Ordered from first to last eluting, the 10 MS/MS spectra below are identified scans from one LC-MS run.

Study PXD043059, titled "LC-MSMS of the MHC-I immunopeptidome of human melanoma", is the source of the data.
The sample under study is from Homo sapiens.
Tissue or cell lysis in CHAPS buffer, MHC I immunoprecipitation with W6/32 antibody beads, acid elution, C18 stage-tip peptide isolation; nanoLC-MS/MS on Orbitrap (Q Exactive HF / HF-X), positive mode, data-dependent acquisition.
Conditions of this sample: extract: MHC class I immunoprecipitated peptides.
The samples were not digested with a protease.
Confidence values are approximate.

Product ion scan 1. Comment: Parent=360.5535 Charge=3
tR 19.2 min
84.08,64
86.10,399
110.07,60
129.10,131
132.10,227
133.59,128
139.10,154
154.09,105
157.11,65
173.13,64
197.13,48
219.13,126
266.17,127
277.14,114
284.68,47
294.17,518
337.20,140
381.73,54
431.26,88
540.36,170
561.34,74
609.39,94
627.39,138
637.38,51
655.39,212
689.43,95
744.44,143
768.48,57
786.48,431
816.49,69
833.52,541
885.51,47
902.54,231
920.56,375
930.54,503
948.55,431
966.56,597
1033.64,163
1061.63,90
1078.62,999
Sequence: RHPKRSVSL - very high
Modified residues: none; Chemical formula: C46H82N18O12; Monoisotopic mass: 1078.6360 Da; Explained intensity: 50%; Bond coverage: 6 of 8; Protein match: BCL2/adenovirus E1B 19 kDa protein-interacting protein 3-like (BNIP3L, O60238); Protein's organism: Homo sapiens
Annotated peaks: 84.08 -> imm K-NH3; 86.10 -> imm L/I; 110.07 -> imm H; 132.10 -> y(1); 219.13 -> y(2); 266.17 -> a(2); 277.14 -> b(2)-NH3; 294.17 -> b(2); 381.73 -> b(6) 2+; 431.26 -> b(7) 2+; 561.34 -> y(5); 655.39 -> internal PKRSVS; 689.43 -> y(6); 744.44 -> b(6)-H2O; 768.48 -> y(7)-H2O; 786.48 -> y(7); 920.56 -> a(8); 930.54 -> b(8)-H2O; 948.55 -> b(8)

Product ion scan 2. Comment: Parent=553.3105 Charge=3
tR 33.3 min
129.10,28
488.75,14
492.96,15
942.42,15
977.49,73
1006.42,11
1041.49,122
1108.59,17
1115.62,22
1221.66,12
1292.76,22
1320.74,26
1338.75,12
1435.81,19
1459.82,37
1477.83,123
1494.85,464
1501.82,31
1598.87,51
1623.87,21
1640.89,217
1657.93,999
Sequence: RTERPPNKEIVRY - high
Modified residues: none; Chemical formula: C72H120N24O21; Monoisotopic mass: 1656.9060 Da; Explained intensity: 49%; Bond coverage: 5 of 12; Protein match: Tyrosine-protein kinase BAZ1B (BAZ1B, Q9UIG0); Protein's organism: Homo sapiens
Annotated peaks: 1108.59 -> b(9); 1115.62 -> y(9); 1221.66 -> b(10); 1320.74 -> b(11); 1459.82 -> b(12)-NH3; 1501.82 -> y(12); 1657.93 -> parent

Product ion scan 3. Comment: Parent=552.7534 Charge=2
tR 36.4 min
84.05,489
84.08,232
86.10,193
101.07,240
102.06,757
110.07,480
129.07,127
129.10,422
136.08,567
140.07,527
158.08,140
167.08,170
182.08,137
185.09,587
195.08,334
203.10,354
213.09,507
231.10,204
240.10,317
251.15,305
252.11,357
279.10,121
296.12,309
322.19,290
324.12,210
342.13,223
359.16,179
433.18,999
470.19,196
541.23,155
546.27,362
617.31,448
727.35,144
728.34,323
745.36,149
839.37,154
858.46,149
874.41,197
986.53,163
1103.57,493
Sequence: ETEQAIHNY - very high
Modified residues: none; Chemical formula: C47H69N13O18; Monoisotopic mass: 1103.4884 Da; Explained intensity: 67%; Bond coverage: 7 of 8; Protein match: Vacuolar protein sorting-associated protein 18 homolog (VPS18, Q9P253); Protein's organism: Homo sapiens
Annotated peaks: 84.05 -> imm E-H2O; 86.10 -> imm L/I; 101.07 -> imm Q; 102.06 -> a(1); 110.07 -> imm H; 136.08 -> imm Y; 182.08 -> y(1); 203.10 -> a(2); 213.09 -> b(2)-H2O; 231.10 -> b(2); 251.15 -> internal IH; 252.11 -> internal HN; 279.10 -> y(2)-NH3; 296.12 -> y(2); 322.19 -> internal AIH; 342.13 -> b(3)-H2O; 359.16 -> internal TEQ; 433.18 -> y(3); 470.19 -> b(4)-H2O; 541.23 -> b(5)-H2O; 546.27 -> y(4); 617.31 -> y(5); 728.34 -> y(6)-NH3; 745.36 -> y(6); 874.41 -> y(7)

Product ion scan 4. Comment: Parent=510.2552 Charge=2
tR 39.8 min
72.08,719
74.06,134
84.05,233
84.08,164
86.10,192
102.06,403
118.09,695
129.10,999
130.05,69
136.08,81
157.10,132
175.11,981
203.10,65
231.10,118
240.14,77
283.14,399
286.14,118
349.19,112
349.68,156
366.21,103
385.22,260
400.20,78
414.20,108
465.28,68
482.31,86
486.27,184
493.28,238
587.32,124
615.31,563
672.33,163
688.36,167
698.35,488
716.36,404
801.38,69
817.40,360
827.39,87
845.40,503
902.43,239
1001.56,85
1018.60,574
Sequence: RLDTETEGV - very high
Modified residues: none; Chemical formula: C41H70N12O18; Monoisotopic mass: 1018.4931 Da; Explained intensity: 69%; Bond coverage: 6 of 8; Protein match: Cyclin-dependent kinase 2 (CDK2, P24941); Protein's organism: Homo sapiens
Annotated peaks: 72.08 -> imm V; 74.06 -> imm T; 84.05 -> imm E-H2O; 86.10 -> imm L/I; 102.06 -> imm E; 118.09 -> y(1); 157.10 -> y(2)-H2O; 175.11 -> y(2); 203.10 -> internal TE-CO; 231.10 -> internal TE; 286.14 -> y(3)-H2O; 349.68 -> b(6)-H2O 2+; 385.22 -> b(3); 414.20 -> b(7)-H2O 2+; 486.27 -> b(4); 587.32 -> a(5); 615.31 -> b(5); 688.36 -> a(6); 698.35 -> b(6)-H2O; 716.36 -> b(6); 817.40 -> a(7); 827.39 -> b(7)-H2O; 845.40 -> b(7); 902.43 -> b(8)

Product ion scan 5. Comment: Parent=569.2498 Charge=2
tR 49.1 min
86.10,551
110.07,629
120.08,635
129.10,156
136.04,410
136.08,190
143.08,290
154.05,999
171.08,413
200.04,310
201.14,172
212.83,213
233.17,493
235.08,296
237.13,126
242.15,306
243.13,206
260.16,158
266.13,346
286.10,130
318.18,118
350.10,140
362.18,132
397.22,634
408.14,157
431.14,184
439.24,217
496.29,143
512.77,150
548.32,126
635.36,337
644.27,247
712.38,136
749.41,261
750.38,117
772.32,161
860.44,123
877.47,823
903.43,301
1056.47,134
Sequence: SM[+15.9949]DEYVHQI - very high
Modified residues: oxidation on M2; Chemical formula: C48H72N12O18S; Monoisotopic mass: 1136.4808 Da; Explained intensity: 36%; Bond coverage: 5 of 8; Protein match: Probable ATP-dependent RNA helicase DDX59 (DDX59, Q5T1V6); Protein's organism: Homo sapiens
Annotated peaks: 86.10 -> imm L/I; 110.07 -> imm H; 136.08 -> imm Y; 171.08 -> b(2)-CH4SO; 235.08 -> b(2); 242.15 -> y(2)-H2O; 243.13 -> y(2)-NH3; 260.16 -> y(2); 286.10 -> b(3)-CH4SO; 350.10 -> b(3); 397.22 -> y(3); 408.14 -> internal DEY; 496.29 -> y(4); 903.43 -> y(7)

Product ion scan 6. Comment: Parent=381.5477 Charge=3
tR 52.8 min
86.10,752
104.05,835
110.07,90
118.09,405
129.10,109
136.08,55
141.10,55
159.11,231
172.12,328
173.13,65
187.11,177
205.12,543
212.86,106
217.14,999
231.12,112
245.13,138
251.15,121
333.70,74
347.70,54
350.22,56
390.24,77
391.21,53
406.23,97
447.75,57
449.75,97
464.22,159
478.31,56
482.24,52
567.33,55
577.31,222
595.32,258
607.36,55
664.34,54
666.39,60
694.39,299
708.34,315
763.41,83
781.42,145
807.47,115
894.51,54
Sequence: MLSEKHLVSV - high
Modified residues: none; Chemical formula: C50H87N13O15S; Monoisotopic mass: 1141.6165 Da; Explained intensity: 62%; Bond coverage: 4 of 9; Protein match: BTB/POZ domain-containing protein KCTD3 (KCTD3, Q9Y597); Protein's organism: Homo sapiens
Annotated peaks: 86.10 -> imm L/I; 104.05 -> imm M; 110.07 -> imm H; 118.09 -> y(1); 187.11 -> y(2)-H2O; 205.12 -> y(2); 217.14 -> a(2); 245.13 -> b(2); 251.15 -> internal HL; 350.22 -> internal HLV; 406.23 -> y(7) 2+; 449.75 -> y(8) 2+; 478.31 -> internal KHLV; 482.24 -> internal SEKH; 708.34 -> b(6)-H2O

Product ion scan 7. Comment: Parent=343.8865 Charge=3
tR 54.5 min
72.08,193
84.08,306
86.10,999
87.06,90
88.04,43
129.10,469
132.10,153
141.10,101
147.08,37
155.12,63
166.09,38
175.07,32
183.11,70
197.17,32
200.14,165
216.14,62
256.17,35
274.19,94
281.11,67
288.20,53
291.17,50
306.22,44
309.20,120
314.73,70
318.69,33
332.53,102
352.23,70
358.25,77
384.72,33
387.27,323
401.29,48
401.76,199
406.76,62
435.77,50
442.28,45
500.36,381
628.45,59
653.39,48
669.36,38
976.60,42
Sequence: NLSSKIIRV - very high
Modified residues: none; Chemical formula: C45H84N14O13; Monoisotopic mass: 1028.6342 Da; Explained intensity: 63%; Bond coverage: 6 of 8; Protein match: Transforming growth factor beta activator LRRC33 (NRROS, Q86YC3); Protein's organism: Homo sapiens
Annotated peaks: 72.08 -> imm V; 84.08 -> imm K-NH3; 86.10 -> imm L/I; 87.06 -> a(1); 147.08 -> internal SS-CO; 175.07 -> internal SS; 200.14 -> a(2); 216.14 -> internal SK; 274.19 -> y(2); 306.22 -> y(5)-NH3 2+; 314.73 -> y(5) 2+; 358.25 -> y(6) 2+; 387.27 -> y(3); 401.76 -> y(7) 2+; 500.36 -> y(4); 628.45 -> y(5)

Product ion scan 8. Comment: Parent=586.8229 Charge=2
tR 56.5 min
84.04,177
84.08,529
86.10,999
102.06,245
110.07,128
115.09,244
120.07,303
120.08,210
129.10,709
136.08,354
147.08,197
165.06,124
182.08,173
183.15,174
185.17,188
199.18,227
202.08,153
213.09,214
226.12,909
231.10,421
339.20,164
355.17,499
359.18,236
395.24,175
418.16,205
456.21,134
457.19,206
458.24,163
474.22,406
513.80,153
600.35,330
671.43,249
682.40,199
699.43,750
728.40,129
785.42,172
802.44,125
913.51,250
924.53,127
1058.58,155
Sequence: KLMQVVPQET - high
Modified residues: none; Chemical formula: C51H89N13O16S; Monoisotopic mass: 1171.6271 Da; Explained intensity: 52%; Bond coverage: 4 of 9; Protein match: Large neutral amino acids transporter small subunit 1 (SLC7A5, Q01650); Protein's organism: Homo sapiens
Annotated peaks: 84.04 -> imm E-H2O; 84.08 -> imm K-NH3; 86.10 -> imm L/I; 102.06 -> y(1)-H2O; 120.07 -> y(1); 231.10 -> y(2)-H2O; 355.17 -> internal PQE; 359.18 -> internal MQV; 456.21 -> y(4)-H2O; 457.19 -> y(4)-NH3; 458.24 -> internal MQVV; 474.22 -> y(4); 600.35 -> b(5); 671.43 -> a(6); 682.40 -> b(6)-NH3; 699.43 -> b(6); 924.53 -> b(8)

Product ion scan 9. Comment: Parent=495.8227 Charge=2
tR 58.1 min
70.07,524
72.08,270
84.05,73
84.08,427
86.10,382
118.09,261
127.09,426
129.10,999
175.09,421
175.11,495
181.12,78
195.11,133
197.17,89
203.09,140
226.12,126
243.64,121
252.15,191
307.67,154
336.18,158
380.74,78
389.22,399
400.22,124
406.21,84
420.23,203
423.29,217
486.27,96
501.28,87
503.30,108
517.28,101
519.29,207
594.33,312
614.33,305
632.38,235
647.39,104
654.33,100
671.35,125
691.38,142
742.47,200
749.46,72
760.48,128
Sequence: KLYGGKLIV - very high
Modified residues: none; Chemical formula: C48H83N11O11; Monoisotopic mass: 989.6274 Da; Explained intensity: 26%; Bond coverage: 5 of 8; Protein match: Phosphatidylinositol 4,5-bisphosphate 3-kinase catalytic subunit beta isoform (PIK3CB, P42338); Protein's organism: Homo sapiens
Annotated peaks: 72.08 -> imm V; 84.08 -> imm K-NH3; 86.10 -> imm L/I; 118.09 -> y(1); 380.74 -> b(7) 2+; 406.21 -> internal YGGK; 501.28 -> b(5)-H2O; 519.29 -> b(5); 647.39 -> b(6); 742.47 -> b(7)-H2O; 749.46 -> y(7); 760.48 -> b(7)

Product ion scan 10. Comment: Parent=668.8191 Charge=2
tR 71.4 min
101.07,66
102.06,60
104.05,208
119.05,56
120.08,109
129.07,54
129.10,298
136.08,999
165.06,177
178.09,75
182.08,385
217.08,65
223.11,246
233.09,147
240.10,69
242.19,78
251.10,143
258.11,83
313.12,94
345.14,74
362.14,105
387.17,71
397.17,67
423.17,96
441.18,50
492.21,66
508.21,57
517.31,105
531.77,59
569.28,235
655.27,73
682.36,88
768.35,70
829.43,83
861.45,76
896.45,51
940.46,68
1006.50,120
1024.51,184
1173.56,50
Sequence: YSEQFLKQMY - very high
Modified residues: none; Chemical formula: C62H89N13O18S; Monoisotopic mass: 1335.6169 Da; Explained intensity: 80%; Bond coverage: 8 of 9; Protein match: Intermembrane lipid transfer protein VPS13C (VPS13C, Q709C8); Protein's organism: Homo sapiens
Annotated peaks: 102.06 -> imm E; 104.05 -> imm M; 120.08 -> imm F; 136.08 -> imm Y; 182.08 -> y(1); 217.08 -> internal SE; 223.11 -> a(2); 233.09 -> b(2)-H2O; 240.10 -> internal EQ-H2O; 242.19 -> internal LK; 251.10 -> b(2); 258.11 -> internal EQ; 313.12 -> y(2); 345.14 -> internal SEQ; 362.14 -> b(3)-H2O; 423.17 -> y(3)-H2O; 441.18 -> y(3); 492.21 -> internal SEQF; 508.21 -> b(4); 517.31 -> internal QFLK; 569.28 -> y(4); 655.27 -> b(5); 682.36 -> y(5); 829.43 -> y(6); 896.45 -> b(7); 940.46 -> y(7)-NH3; 1006.50 -> b(8)-H2O; 1024.51 -> b(8); 1173.56 -> y(9)